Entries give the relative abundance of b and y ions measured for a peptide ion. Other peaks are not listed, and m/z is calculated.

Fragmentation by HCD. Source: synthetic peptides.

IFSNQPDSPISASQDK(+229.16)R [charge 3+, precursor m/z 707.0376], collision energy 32
1257.611, 10 [b12]
1230.700, 20 [y9]
1133.648, 10 [y8]
1020.564, 30 [y7]
1003.511, 30 [y16(2+)]
929.976, 160 [y15(2+)]
886.460, 50 [y14(2+)]
862.494, 20 [y5]
829.439, 40 [y13(2+)]
765.410, 1000 [y12(2+)]
716.883, 80 [y11(2+)]
659.370, 350 [y10(2+)]
615.854, 170 [y9(2+)]
590.293, 30 [b5]
567.327, 20 [y8(2+)]
532.377, 120 [y2]
510.785, 60 [y7(2+)]
462.235, 20 [b4]
348.192, 20 [b3]
266.692, 30 [y2(2+)]
261.160, 90 [b2]
175.119, 50 [y1]

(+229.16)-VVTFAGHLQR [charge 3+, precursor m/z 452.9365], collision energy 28
828.448, 100 [y7]
804.482, 562 [b6]
747.460, 538 [b5]
681.379, 587 [y6]
676.423, 700 [b4]
610.342, 975 [y5]
553.320, 375 [y4]
529.355, 1000 [b3]
527.816, 262 [b8(2+)]
471.274, 262 [b7(2+)]
428.307, 400 [b2]
416.262, 862 [y3]
414.727, 112 [y7(2+)]
341.193, 350 [y6(2+)]
329.239, 225 [b1]
305.675, 550 [y5(2+)]
303.178, 337 [y2]
277.164, 763 [y4(2+)]
175.119, 462 [y1]

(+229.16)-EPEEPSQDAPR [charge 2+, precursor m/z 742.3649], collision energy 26
1309.611, 10 [b10]
1212.558, 110 [b9]
1141.521, 550 [b8]
1125.517, 650 [y10]
1028.464, 10 [y9]
1026.494, 20 [b7]
899.422, 120 [y8]
770.379, 320 [y7]
714.351, 370 [b4]
585.308, 150 [b3]
563.262, 70 [y10(2+)]
458.236, 20 [y4]
456.266, 10 [b2]
359.213, 1000 [b1]
343.209, 980 [y3]
272.172, 80 [y2]
175.119, 50 [y1]